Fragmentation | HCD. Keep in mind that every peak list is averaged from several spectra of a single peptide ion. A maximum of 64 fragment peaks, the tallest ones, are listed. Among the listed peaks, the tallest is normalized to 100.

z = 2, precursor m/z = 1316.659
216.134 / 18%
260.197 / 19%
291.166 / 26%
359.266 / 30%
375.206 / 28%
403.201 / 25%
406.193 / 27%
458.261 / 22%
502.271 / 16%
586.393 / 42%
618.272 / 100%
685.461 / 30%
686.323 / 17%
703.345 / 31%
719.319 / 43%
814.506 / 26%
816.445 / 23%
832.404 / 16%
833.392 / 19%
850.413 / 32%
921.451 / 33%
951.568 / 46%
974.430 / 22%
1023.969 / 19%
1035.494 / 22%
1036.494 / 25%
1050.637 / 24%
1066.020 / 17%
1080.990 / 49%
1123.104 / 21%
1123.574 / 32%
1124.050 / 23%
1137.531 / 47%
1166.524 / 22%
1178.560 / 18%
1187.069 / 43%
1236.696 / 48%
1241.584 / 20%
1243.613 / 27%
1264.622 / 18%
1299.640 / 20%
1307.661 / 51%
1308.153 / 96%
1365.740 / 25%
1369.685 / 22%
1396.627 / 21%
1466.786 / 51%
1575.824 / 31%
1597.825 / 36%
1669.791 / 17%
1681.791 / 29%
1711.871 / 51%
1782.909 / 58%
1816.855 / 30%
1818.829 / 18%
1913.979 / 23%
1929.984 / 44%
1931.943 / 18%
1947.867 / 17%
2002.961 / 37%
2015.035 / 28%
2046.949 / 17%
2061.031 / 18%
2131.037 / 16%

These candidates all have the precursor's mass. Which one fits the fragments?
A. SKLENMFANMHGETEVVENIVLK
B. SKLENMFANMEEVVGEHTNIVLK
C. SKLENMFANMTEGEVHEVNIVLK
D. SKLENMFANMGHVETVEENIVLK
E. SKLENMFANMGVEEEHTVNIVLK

Answer: C
How many b and y ions does each candidate match? 24 for A, 22 for B, 30 for C, 22 for D and 25 for E.

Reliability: 0.99
Peak assignments: 216.134 is b2, 260.197 is y2, 359.266 is y3, 458.261 is b4, 586.393 is y5, 685.461 is y6, 686.323 is b6-17, 703.345 is b6, 814.506 is y7, 832.404 is b7-18, 833.392 is b7-17, 850.413 is b7, 921.451 is b8, 951.568 is y8, 974.430 is b17^2, 1023.969 is b18^2, 1035.494 is b9, 1036.494 is b9 iso1, 1050.637 is y9, 1080.990 is b19^2, 1137.531 is b20^2, 1178.560 is b21-17^2, 1187.069 is b21^2, 1236.696 is y11, 1243.613 is b22^2, 1264.622 is y22-17^2, 1307.661 is parent-18^2, 1308.153 is parent-17^2, 1365.740 is y12, 1396.627 is b12, 1466.786 is y13, 1597.825 is y14, 1711.871 is y15, 1782.909 is y16, 1818.829 is b16, 1929.984 is y17, 1947.867 is b17, 2061.031 is y18